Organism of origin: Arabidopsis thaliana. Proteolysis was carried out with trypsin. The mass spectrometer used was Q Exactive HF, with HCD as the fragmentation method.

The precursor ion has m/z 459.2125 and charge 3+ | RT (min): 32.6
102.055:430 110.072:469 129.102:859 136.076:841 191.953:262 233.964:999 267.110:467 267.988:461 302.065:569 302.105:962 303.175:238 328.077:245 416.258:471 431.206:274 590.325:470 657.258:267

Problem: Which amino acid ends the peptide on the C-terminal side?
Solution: R = arginine.

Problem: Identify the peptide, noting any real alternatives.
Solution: HEFQDESSIQR (prob. 99%)

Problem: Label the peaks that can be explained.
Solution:
imm(E)	102.055
imm(H)	110.072
b(2)	267.110
y(2)	303.175
y(3)	416.258
y(5)	590.325
b(5)	657.258

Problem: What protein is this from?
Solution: Zinc finger CCCH domain-containing protein 64 (At5g56900, Q84WU9), residues 360 to 370 (other genes whose proteins hold it: 4).

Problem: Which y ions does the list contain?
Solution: y2, y3 and y5.